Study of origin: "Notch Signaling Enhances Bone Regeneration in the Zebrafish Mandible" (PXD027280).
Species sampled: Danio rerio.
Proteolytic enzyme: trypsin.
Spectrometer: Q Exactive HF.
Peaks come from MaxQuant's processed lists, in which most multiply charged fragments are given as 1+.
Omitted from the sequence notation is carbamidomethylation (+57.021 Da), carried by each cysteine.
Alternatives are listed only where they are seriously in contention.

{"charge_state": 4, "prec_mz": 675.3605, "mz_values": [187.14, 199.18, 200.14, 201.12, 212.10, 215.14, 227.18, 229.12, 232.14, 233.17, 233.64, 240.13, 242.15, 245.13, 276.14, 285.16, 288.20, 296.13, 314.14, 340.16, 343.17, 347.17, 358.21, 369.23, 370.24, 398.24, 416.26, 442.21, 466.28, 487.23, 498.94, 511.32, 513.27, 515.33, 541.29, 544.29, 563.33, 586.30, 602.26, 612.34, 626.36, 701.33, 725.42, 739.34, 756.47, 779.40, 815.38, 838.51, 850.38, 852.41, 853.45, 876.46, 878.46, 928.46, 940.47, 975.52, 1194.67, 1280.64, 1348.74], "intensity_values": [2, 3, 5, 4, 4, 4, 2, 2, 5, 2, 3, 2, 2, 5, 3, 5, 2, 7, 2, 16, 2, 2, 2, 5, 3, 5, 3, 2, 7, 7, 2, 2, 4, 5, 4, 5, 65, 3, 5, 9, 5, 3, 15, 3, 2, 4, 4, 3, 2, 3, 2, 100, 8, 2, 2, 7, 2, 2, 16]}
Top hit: AIGGVIDVIGNIDPNQFVPSEPPPPR
Conf.: 90%
Modified residues: none; Chemical formula: C122H192N32O37; Calculated mass: 2697.4126 Da; Precursor error: +0.1 ppm; Protein match: Calpain small subunit 1a (capns1a, Q1LYC9); Protein's organism: Danio rerio; Observed mass: 2697.413 Da; Residues whose order the peaks leave open: A1-G3, G4-V5, I6-D7, G10-F17, S20-E21, P24-R26
Peak assignments: 201.12 is internal-ID-CO; 212.10 is internal-PN; 229.12 is internal-ID; 233.64 is y4^2+; 242.15 is b3; 285.16 is internal-IGN; 296.13 is internal-PSE-H2O; 314.14 is internal-PSE; 340.16 is internal-PNQ; 369.23 is y3; 398.24 is b5; 466.28 is y4; 487.23 is internal-PNQF; 563.33 is y5; 586.30 is internal-PNQFV; 626.36 is b7; 725.42 is b8; 779.40 is y7; 838.51 is b9; 876.46 is y8; 975.52 is y9